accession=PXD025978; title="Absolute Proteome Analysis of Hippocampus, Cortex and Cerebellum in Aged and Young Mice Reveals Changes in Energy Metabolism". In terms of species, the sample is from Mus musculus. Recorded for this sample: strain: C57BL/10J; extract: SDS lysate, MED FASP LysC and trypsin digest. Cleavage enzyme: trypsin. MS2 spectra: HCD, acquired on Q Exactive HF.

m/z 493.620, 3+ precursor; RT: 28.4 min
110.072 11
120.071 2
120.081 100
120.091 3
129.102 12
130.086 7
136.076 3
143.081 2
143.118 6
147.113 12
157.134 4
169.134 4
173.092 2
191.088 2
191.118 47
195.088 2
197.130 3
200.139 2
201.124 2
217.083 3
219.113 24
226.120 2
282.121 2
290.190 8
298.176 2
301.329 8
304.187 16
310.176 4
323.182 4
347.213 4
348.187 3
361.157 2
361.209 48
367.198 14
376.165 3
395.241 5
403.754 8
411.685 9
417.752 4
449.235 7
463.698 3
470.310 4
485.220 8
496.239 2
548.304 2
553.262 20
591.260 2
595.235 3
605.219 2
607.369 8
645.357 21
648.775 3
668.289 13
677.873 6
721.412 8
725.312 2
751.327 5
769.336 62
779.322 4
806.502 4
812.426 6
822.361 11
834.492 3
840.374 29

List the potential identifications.
LRTVHNIPVTSNK - very high, 99%

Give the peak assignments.
110.07 (H immonium), 129.10 (y1-H2O), 130.09 (y1-NH3), 147.11 (y1), 298.18 (internal PVT), 304.19 (b5^2), 323.18 (y6^2), 348.19 (y3), 361.21 (b6^2), 417.75 (b7^2), 449.24 (y4), 470.31 (b4), 548.30 (y5), 607.37 (b5), 645.36 (y6), 721.41 (b6), 806.50 (a7), 834.49 (b7)